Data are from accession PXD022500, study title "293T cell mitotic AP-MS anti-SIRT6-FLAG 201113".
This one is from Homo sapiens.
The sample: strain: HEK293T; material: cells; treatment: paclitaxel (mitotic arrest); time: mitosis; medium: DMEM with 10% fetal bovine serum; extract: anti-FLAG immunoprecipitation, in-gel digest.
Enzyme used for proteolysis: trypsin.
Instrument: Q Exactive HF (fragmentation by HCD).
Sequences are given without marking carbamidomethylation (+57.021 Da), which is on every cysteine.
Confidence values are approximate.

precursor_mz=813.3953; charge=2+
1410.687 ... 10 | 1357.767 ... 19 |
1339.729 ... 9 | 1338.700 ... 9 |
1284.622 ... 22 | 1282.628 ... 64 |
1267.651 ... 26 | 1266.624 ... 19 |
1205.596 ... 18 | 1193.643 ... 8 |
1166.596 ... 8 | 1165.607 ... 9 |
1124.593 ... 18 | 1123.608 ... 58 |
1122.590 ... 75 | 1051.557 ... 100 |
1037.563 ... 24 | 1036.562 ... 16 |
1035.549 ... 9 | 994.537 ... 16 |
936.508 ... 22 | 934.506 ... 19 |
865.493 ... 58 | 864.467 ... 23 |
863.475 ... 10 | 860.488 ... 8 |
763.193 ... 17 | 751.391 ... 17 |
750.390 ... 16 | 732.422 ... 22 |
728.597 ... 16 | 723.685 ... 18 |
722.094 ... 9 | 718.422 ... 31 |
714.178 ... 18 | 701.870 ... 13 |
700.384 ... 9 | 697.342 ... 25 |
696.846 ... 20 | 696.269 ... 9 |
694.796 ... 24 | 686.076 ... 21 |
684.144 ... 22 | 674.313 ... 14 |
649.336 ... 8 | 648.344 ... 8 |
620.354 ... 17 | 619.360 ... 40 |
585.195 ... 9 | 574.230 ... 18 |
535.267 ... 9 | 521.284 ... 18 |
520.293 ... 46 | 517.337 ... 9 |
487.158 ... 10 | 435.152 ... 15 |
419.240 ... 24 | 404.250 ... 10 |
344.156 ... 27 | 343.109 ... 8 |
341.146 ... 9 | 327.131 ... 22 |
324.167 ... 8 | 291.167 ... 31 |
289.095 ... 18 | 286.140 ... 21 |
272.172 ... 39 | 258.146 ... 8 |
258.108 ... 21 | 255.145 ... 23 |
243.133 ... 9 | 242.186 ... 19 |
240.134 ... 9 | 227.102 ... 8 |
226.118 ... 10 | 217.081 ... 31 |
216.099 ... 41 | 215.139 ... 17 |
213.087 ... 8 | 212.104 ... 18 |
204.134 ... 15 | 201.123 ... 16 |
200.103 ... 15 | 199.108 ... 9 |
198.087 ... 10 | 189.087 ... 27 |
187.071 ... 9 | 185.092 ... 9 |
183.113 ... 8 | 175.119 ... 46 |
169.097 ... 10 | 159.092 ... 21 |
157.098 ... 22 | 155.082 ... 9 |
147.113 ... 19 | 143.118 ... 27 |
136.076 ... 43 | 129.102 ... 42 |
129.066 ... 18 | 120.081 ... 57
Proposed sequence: TNQCAGEFVVTFPR
Confidence: 99%
Competing matches: none found
Modifications: only the fixed ones | Elemental formula: C71H108N20O22S | Share of listed intensity explained: 40% | Backbone bonds with an ion: 12 of 13 | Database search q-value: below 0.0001 | Neutral mass: 1624.776 Da | Stretches of unproven order: T1-N2
Identified fragments: 175.119 -> y1, 272.172 -> y2, 419.240 -> y3, 520.293 -> y4, 619.360 -> y5, 718.422 -> y6, 865.493 -> y7, 994.537 -> y8, 1051.557 -> y9, 1122.590 -> y10, 1282.628 -> y11, 1410.687 -> y12, 216.099 -> b2, 344.156 -> b3, 255.145 -> y2-NH3, 696.846 -> y12-H2O++, 198.087 -> b2-H2O, 327.131 -> b3-NH3, 487.158 -> b4-NH3, 258.108 -> int(AGE), 289.095 -> int(CAG), 120.081 -> F immonium, 697.342 -> y12-H2O++ 13C